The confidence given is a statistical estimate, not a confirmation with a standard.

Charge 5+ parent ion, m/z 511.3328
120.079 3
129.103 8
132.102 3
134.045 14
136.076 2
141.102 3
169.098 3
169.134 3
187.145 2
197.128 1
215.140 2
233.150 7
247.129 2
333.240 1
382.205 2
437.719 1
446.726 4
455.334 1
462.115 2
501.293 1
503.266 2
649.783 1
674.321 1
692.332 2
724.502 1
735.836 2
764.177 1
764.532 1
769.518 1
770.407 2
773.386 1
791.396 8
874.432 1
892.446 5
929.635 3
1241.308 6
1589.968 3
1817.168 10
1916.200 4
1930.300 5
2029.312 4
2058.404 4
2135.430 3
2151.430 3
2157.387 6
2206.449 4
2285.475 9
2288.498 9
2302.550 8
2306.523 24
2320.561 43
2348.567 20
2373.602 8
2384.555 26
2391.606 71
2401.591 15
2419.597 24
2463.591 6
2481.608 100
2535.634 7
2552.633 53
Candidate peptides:
* APVKKLVVKGGKKKKQVLKFTLD [99%]
Error: -1.1 ppm; Matched intensity: 73%; Backbone bonds with an ion: 13 of 22; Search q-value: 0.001; From protein: Large ribosomal subunit protein eL22 (RPL22, P35268); Protein positions: 2-24; Organism: Homo sapiens
Annotated peaks:
120.079 → imm. F
134.045 → y1
141.102 → a2
169.098 → b2
169.134 → int PV-CO
187.145 → int TL-CO
197.128 → int PV
215.140 → int TL
247.129 → y2
735.836 → b20+++
769.518 → b21+++
1241.308 → y22++
1589.968 → y14
1817.168 → y16
1916.200 → y17
1930.300 → b18
2029.312 → y18
2058.404 → b19
2157.387 → y19
2285.475 → y20
2288.498 → b21-H2O
2306.523 → b21
2384.555 → y21
2391.606 → a22
2401.591 → b22-H2O
2419.597 → b22
2463.591 → y22-H2O
2481.608 → y22
2552.633 → precursor

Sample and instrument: In terms of species, the sample is from Homo sapiens. Recorded for this sample: strain: SU-DIPG35; material: cultured cells; health: diffuse intrinsic pontine glioma; medium: tumor stem medium; extract: HLA-A2 peptide pull-down (BB7.2); method: Q Exactive Plus, nanoLC-MS/MS DDA. Note that the peptides were measured with no protease digestion.